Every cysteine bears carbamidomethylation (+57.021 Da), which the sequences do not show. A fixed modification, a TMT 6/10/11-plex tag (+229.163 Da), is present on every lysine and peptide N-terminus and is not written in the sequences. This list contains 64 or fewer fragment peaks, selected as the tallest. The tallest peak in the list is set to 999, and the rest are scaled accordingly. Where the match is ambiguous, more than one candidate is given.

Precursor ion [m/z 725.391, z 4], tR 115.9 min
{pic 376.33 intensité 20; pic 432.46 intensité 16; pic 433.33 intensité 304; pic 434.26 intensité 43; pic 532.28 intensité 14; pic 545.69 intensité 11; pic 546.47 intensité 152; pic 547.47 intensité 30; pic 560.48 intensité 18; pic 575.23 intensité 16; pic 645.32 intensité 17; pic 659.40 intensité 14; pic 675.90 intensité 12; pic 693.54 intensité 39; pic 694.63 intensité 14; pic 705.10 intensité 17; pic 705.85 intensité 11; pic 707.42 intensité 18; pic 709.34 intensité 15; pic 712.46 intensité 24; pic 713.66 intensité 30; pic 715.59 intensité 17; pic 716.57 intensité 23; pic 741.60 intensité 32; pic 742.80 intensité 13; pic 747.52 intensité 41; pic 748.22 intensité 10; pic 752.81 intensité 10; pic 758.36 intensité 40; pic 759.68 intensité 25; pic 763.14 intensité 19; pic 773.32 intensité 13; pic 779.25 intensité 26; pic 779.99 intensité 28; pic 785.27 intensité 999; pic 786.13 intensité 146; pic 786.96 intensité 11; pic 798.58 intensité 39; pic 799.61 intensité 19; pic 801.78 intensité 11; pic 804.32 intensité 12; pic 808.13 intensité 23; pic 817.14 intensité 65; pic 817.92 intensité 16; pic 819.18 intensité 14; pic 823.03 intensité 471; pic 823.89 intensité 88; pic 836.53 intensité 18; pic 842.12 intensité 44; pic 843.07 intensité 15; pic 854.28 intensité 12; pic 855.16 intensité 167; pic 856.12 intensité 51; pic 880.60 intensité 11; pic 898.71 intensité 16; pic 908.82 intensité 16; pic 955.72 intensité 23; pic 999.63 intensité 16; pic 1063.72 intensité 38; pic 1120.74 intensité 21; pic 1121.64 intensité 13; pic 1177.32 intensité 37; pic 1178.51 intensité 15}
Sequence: EQPQLTSTCHIAISNSENLLGK (0.99)
Modified residues: only the fixed ones; Chemical formula: C118[13C]8H210N32[15N]2O41S; Monoisotopic mass: 2897.5323 Da; Explained intensity: 25%; Bond coverage: 9 of 21; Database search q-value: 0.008; Species: Homo sapiens; Observed mass: 2897.535 Da; Residues whose order the peaks leave open: E1-Q4, L5-A12, S14-N15, S16-E17
Labelled peaks: 376.33: y1+, 433.33: y2+, 434.26: y2+ M+1, 546.47: y3+, 547.47: y3+ M+1, 712.46: b4+, 798.58: b12++, 855.16: b13++, 955.72: b15++, 1063.72: b17++, 1120.74: b18++, 1177.32: b19++

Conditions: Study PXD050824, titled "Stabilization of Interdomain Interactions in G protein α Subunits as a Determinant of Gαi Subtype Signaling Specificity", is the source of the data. Sample origin: Homo sapiens. Digestion protease: trypsin. Peptides were fragmented with CID and the spectra were recorded on Orbitrap Fusion. Fragments were measured at unit resolution, so match them within 0.5 m/z.